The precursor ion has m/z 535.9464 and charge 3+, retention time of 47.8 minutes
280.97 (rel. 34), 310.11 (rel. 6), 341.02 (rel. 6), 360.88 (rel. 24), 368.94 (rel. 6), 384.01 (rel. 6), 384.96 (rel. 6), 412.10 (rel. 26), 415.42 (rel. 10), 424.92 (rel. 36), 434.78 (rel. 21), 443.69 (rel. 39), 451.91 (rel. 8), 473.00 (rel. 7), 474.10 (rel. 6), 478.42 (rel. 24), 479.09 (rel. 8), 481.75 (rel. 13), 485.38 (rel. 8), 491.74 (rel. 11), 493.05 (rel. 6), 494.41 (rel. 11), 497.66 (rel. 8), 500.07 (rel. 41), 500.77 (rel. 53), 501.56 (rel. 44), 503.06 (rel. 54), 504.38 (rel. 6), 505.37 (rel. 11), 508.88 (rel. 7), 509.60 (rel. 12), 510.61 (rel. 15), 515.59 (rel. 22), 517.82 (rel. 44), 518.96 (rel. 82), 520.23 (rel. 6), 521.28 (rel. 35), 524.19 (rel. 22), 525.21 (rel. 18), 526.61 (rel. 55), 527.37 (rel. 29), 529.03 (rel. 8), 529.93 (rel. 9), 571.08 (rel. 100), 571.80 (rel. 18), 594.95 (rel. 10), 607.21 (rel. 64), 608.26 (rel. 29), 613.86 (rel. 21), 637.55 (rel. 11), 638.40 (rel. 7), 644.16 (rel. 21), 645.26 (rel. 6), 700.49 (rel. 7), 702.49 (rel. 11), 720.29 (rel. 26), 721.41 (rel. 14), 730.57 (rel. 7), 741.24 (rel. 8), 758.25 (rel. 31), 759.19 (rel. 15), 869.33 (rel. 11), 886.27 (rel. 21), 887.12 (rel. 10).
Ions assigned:
310.11 → y2
360.88 → b6++
424.92 → b7++
443.69 → y7++
481.75 → b8++
500.07 → y8++
510.61 → b9++
529.93 → precursor-H2O+++
607.21 → b5
608.26 → b5 iso1
644.16 → y5
645.26 → y5 iso1
720.29 → b6
721.41 → b6 iso1
741.24 → y6-NH3
758.25 → y6
759.19 → y6 iso1
886.27 → y7
887.12 → y7 iso1
Assignment: KTTYIIQNGNYYK
Posterior probability: 99%
Calculated mass: 1604.8199 Da; Precursor error: -1.5 ppm; Cleavages seen: 6 of 12; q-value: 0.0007; Observed mass: 1604.817 Da

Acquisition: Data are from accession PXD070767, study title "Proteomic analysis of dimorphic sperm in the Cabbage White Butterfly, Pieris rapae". Sample organism: Pieris rapae rapae. Experimental condition: health: wild-caught adult male. The digestion used trypsin. Measured on Orbitrap Fusion Lumos (CID). MS2 resolution: low (0.5 m/z tolerance).